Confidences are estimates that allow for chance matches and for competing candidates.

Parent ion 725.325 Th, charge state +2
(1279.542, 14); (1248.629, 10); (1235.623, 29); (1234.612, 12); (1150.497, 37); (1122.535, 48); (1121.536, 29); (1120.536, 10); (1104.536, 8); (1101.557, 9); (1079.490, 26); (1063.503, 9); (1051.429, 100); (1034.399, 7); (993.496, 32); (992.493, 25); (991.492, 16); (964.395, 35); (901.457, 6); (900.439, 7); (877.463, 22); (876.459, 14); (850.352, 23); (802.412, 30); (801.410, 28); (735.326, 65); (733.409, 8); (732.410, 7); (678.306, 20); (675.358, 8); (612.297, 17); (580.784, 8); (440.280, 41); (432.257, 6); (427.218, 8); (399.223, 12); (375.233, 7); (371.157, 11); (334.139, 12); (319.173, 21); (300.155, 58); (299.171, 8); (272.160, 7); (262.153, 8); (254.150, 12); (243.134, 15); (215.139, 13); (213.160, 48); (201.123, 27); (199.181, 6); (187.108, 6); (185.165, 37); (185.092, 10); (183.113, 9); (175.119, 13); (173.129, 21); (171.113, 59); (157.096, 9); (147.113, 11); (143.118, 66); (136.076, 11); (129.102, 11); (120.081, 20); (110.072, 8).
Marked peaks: imm. F at 120.081, y1-H2O at 129.102, y1 at 147.113, a2 at 157.096, b2 at 185.092, b4 at 371.157, b7-H2O at 678.306, y9 at 1079.490
Candidates, best first:
1. SPADPLDDEDTFK | good, 90%
Molecular formula: C62H92N14O26
Monoisotopic mass: 1448.6307 Da
Explained intensity: 9%
Bonds covered: 3 of 12
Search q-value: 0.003
Protein match: Double-strand break repair protein (Mre11, A0ABK0LXP3)
Protein's organism: Rattus norvegicus
Neutral mass: 1448.635 Da

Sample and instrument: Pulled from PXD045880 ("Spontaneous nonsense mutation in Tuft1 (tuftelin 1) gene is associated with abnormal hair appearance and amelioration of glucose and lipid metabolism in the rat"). The sample was taken from Rattus norvegicus. Sample details: strain: BXH6 recombinant inbred; material: liver; genotype: Tuft1 nonsense mutant. The protease used was trypsin. For these measurements the instrument was Orbitrap Exploris 480 and fragmentation was done by HCD.